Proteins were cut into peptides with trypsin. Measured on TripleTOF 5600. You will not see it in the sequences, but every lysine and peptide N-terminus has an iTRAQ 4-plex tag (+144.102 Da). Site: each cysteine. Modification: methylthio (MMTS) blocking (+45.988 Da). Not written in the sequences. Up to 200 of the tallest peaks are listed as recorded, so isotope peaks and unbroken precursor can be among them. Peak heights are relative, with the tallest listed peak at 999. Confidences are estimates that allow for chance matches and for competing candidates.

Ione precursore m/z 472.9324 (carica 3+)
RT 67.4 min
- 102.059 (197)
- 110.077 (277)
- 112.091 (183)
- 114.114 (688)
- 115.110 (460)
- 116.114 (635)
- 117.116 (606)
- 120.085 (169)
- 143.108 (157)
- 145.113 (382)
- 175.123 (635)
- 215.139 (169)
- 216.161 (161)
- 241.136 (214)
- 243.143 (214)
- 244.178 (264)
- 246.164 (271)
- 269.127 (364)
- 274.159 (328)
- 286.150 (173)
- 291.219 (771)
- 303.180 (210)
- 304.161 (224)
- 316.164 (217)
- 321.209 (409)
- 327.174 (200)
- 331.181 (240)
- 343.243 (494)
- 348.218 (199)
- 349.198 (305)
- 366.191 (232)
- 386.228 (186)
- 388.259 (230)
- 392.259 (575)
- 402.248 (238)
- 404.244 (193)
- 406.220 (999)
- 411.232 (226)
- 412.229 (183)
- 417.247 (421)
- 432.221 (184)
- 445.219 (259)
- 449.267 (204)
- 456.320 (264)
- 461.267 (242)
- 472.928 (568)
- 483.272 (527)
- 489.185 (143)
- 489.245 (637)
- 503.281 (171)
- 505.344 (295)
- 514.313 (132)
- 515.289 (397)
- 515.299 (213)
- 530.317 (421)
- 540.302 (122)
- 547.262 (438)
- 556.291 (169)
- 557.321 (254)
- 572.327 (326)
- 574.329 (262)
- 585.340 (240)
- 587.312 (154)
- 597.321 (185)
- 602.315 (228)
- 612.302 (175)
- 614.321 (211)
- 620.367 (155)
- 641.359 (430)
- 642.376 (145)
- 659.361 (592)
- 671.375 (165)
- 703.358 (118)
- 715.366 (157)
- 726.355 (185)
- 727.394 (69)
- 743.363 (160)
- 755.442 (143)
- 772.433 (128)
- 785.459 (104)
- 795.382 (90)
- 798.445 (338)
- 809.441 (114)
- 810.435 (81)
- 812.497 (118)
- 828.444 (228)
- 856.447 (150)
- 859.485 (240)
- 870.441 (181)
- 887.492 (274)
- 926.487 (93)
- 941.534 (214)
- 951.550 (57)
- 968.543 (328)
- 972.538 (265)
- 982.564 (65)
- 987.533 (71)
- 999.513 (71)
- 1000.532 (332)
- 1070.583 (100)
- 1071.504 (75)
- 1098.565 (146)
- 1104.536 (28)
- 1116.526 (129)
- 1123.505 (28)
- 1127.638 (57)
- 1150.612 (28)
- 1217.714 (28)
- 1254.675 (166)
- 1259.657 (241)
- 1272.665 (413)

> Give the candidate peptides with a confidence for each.
EGTGIREILER
Confidence: firm
Close rivals: none

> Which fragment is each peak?
304.161 y2, 417.247 y3, 659.361 y5, 572.327 y10 2+, 432.221 b3, 489.245 b4, 602.315 b5, 557.321 b9 2+, 286.150 y2-H2O, 641.359 y5-H2O, 798.445 y6-NH3, 968.543 y8-NH3, 870.441 b7-NH3, 303.180 a2, 574.329 a5, 114.114 reporter, 115.110 reporter, 116.114 reporter, 117.116 reporter

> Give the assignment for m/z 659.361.
m/z: 659.361 | Ion: y5 | Description: the last 5 residues (EILER), charge 1+